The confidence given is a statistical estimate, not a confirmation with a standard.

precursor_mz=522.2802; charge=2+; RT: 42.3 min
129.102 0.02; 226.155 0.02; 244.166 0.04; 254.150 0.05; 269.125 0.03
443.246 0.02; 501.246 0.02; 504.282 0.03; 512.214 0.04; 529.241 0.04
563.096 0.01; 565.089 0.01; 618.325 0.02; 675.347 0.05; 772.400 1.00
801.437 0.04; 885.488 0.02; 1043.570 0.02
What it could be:
1. GTIPGNPYPK (high, 99%)
Chemical formula: C48H74N12O14
Precursor mass error: +1.1 ppm
Share of listed intensity explained: 91%
Cleavages seen: 6 of 9
Source protein: Proline and serine-rich protein 1 (PROSER1, Q86XN7)
Location: 140-149
Precursor neutral mass: 1042.546 Da
Order not fixed by the main ion series: G1-T2, P7-Y8, P9-K10
What each peak is:
244.166	y(2)
504.282	y(4)
618.325	y(5)
675.347	y(6)
772.400	y(7)
885.488	y(8)
443.246	y(8)++
129.102	y(1)-H2O
226.155	y(2)-H2O
254.150	b(3)-H2O
269.125	int. PGN
529.241	int. PGNPY

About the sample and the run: Source species: Homo sapiens. Experimental condition: material: primary tumor tissue (colon); clinical group: colorectal adenocarcinoma; extract: HLA class I peptides (W6/32 immunoprecipitation). These peptides were analyzed without prior protease digestion. Measured on Orbitrap Ascend.